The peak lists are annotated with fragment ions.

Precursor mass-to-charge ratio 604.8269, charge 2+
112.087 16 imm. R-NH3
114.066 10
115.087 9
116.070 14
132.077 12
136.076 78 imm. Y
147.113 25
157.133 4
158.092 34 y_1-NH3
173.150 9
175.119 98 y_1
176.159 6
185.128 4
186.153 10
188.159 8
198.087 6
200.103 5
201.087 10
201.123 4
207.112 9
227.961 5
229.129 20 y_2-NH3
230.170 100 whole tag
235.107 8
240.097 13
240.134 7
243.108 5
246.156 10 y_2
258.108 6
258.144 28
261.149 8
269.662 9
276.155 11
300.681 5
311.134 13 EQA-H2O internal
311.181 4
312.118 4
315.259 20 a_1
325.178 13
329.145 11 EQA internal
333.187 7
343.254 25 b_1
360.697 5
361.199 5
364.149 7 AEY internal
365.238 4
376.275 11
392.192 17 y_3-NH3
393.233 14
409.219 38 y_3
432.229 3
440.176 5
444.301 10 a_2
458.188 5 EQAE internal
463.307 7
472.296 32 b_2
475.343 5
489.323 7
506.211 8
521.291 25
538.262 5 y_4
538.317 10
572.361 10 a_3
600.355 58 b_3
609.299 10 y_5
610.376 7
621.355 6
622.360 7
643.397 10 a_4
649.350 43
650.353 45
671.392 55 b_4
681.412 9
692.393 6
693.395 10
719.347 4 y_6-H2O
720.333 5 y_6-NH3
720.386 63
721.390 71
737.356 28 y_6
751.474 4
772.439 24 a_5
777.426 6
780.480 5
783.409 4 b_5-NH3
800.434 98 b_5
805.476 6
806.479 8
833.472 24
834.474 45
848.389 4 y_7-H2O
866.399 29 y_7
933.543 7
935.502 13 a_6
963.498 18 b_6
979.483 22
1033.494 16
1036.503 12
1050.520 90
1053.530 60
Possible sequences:
* (tmt)-LEQAEYAR - 0.99
Modified residues: a TMT 6/10/11-plex tag on the N-terminus; Chemical formula: C50[13C]4H86N13[15N]O17; Calculated monoisotopic mass: 1207.6400 Da; Precursor error: -0.6 ppm; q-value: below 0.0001; From protein: Myosin 10A, isoform D (Myo10A, Q0KHU0); Position in protein: 557-564

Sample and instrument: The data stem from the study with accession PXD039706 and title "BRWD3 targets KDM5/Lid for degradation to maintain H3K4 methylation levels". The origin of the sample is Drosophila melanogaster. Experimental condition: material: embryos; time: 18-24 h after egg laying; extract: anti-HA immunoprecipitation; mixed conditions: BRWD3-HA IP and Oregon-R control IP, 3 replicates each. Protease: trypsin. Measured on Orbitrap Fusion (HCD).